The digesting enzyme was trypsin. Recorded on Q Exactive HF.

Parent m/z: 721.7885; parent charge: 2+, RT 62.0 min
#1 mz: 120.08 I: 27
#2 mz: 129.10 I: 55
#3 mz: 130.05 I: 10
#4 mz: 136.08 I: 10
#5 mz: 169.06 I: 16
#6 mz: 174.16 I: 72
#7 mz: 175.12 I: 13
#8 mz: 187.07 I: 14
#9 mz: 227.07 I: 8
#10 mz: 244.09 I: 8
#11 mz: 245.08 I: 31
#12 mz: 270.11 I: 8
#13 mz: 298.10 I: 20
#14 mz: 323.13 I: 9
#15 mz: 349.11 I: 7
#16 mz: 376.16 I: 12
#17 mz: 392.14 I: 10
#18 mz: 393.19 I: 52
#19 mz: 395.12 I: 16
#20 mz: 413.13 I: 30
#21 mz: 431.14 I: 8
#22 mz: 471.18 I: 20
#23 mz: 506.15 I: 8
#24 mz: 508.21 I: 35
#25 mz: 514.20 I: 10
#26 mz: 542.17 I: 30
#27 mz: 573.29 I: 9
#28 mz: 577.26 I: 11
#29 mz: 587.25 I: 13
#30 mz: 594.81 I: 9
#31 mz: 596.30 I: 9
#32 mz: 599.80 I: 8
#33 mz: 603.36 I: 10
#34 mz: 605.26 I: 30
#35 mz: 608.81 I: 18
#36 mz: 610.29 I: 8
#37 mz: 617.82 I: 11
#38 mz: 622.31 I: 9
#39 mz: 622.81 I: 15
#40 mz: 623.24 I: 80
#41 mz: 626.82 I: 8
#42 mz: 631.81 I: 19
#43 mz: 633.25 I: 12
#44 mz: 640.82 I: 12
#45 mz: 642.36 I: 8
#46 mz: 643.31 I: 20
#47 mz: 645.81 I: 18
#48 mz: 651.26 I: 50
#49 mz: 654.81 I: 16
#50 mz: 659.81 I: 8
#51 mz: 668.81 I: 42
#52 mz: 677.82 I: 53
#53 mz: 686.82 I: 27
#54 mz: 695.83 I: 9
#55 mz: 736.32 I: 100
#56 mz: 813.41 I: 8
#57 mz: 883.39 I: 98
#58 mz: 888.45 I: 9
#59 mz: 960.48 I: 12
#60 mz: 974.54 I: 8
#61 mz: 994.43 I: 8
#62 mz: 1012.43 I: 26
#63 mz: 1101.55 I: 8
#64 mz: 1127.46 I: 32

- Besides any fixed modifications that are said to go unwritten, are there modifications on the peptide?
  Yes; dioxidation on W10.

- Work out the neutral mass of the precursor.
  Subtract 1.00728 from the m/z and multiply the result by 2: 1441.562 Da.

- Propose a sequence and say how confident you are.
  EGEDEFLDDW[Dioxidation]R
Conf.: strong, 90%

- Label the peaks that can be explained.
  175.12 = y1 | 393.19 = y2 | 508.21 = y3 | 623.24 = y4 | 736.32 = y5 | 883.39 = y6 | 1012.43 = y7 | 1127.46 = y8 | 187.07 = b2 | 431.14 = b4 | 376.16 = y2-NH3 | 994.43 = y7-H2O | 169.06 = b2-H2O | 298.10 = b3-H2O | 413.13 = b4-H2O | 542.17 = b5-H2O | 227.07 = int ED-H2O | 245.08 = int ED | 392.14 = int DEF | 120.08 = imm(F)